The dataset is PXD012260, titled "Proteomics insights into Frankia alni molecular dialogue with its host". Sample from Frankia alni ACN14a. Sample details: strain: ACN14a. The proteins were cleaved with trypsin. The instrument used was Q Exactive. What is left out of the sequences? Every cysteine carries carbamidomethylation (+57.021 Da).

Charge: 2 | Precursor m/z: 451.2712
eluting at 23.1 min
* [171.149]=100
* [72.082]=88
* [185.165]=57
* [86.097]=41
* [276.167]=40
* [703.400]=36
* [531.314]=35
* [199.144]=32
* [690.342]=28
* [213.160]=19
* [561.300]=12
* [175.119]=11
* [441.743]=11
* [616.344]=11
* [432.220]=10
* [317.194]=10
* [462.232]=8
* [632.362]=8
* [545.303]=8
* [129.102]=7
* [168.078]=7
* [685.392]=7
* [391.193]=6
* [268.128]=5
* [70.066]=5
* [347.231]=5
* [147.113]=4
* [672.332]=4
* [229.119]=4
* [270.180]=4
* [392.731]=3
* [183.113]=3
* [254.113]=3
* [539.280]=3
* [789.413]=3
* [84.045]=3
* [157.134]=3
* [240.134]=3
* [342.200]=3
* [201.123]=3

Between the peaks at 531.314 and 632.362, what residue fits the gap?
The gap is 101.048, which matches threonine (T), residue mass 101.048.

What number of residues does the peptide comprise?
9 residues.

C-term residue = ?
Lysine (K)

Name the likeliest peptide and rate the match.
VVATPSSLK
Estimated confidence: 0.99

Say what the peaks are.
- y1, 147.11
- y3, 347.23
- y5, 531.31
- y6, 632.36
- y7, 703.40
- b2, 199.14
- b3, 270.18
- y1-H2O, 129.10
- y7-H2O, 685.39
- y8-H2O^2+, 392.73
- a2, 171.15
- int. SL-H2O, 183.11
- int. SL, 201.12
- immonium P, 70.07
- immonium V, 72.08
- immonium L/I, 86.10
Probably co-isolated: LVEVADTR [z=2] - y1 175.12, b2 213.16, y2 276.17, b3 342.20, y3 391.19, y4 462.23, y5 561.30, y6 690.34, y7 789.41